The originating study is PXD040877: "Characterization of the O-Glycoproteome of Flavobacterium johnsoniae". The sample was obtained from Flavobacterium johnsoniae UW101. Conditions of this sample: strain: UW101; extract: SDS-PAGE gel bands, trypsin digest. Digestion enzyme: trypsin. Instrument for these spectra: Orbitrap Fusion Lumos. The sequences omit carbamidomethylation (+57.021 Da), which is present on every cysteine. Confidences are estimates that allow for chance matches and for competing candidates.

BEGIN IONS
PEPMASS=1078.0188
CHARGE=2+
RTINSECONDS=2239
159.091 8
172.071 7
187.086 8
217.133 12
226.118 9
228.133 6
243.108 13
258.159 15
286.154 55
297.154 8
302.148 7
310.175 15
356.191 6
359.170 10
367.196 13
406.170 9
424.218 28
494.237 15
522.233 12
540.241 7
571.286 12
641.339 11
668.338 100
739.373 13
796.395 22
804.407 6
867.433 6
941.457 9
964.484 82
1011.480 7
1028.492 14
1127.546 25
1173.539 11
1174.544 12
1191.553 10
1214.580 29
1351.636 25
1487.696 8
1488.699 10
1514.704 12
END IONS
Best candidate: VWINQYHSYPAGAPFGGYK (0.99)
PTMs: none | Formula: C104H139N25O26 | Mass error: -4.3 ppm | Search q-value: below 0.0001 | Source protein: Aldehyde dehydrogenase (Fjoh_2967, A5FFM7) | Protein's organism: Flavobacterium johnsoniae
Annotation:
* 159.09 = imm W
* 226.12 = int(PAG)
* 228.13 = int(IN)
* 243.11 = int(NQ)
* 258.16 = a2
* 286.15 = b2
* 297.15 = int(PAGA)
* 302.15 = int(PFG)
* 310.18 = y2
* 356.19 = int(INQ)
* 359.17 = int(PFGG)
* 367.20 = y3
* 406.17 = int(NQY)
* 424.22 = y4
* 522.23 = int(PFGGY)
* 571.29 = y5
* 641.34 = b5
* 668.34 = y6
* 739.37 = y7
* 796.40 = y8
* 804.41 = b6
* 867.43 = y9
* 941.46 = b7
* 964.48 = y10
* 1028.49 = b8
* 1127.55 = y11
* 1173.54 = b9-H2O
* 1174.54 = b9-H2O+i
* 1191.55 = b9
* 1214.58 = y12
* 1351.64 = y13
* 1487.70 = b13
* 1488.70 = b13+i
* 1514.70 = y14